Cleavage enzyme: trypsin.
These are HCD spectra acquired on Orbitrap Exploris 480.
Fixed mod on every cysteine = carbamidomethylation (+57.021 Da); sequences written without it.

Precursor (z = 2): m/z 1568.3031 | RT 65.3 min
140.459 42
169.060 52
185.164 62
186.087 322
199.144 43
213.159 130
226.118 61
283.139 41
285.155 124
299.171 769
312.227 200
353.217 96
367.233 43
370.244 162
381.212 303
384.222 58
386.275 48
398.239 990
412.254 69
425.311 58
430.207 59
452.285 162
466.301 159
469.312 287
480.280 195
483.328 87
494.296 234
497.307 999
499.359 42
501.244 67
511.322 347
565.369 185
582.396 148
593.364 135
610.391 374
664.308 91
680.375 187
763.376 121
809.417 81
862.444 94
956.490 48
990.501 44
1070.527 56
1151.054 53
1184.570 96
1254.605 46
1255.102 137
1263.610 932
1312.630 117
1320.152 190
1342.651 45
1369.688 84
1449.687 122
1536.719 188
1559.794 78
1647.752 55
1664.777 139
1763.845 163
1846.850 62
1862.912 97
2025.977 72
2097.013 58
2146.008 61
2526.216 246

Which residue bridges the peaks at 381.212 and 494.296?
For a gap of 113.084, the match is leucine or isoleucine (L/I), with residue mass 113.084.

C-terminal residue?
K (lysine).

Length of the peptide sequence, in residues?
The peptide is 27 residues long.

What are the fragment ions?
y3 = 381.212, y4 = 494.296, y5 = 680.375, y6 = 809.417, y7 = 956.490, y8 = 1070.527, y9 = 1184.570, y10 = 1312.630, y11 = 1449.687, y12 = 1536.719, y13 = 1664.777, y14 = 1763.845, y15 = 1862.912, y16 = 2025.977, y17 = 2097.013, y19^2+ = 1151.054, y21 = 2526.216, y21^2+ = 1263.610, y22^2+ = 1320.152, y23^2+ = 1369.688, b2 = 186.087, b3 = 299.171, b4 = 398.239, b5 = 497.307, b6 = 610.391, y13-17 = 1647.752, y21-18^2+ = 1254.605, y21-17^2+ = 1255.102, b2-17 = 169.060, b5-17 = 480.280, b6-17 = 593.364, a4 = 370.244, a5 = 469.312, a6 = 582.396, p-17^2+ = 1559.794, int. LV-28 = 185.164, int. VV = 199.144, int. LV = 213.159, int. PQ = 226.118, int. PQG = 283.139, int. LVV = 312.227, int. LVVI = 425.311, int. PQGF = 430.207, int. PQGFA = 501.244, int. PQGFAY = 664.308

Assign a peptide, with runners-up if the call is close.
GQLVVIPQGFAYVVQSHQNNFEWISFK 0.99

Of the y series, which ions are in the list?
y3, y4, y5, y6, y7, y8, y9, y10, y11, y12, y13, y14, y15, y16, y17, y19, y21, y22 and y23.

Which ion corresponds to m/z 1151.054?
The identity of the m/z 1151.054 peak is y19^2+: the last 19 residues (GFAYVVQSHQNNFEWISFK), charge 2+.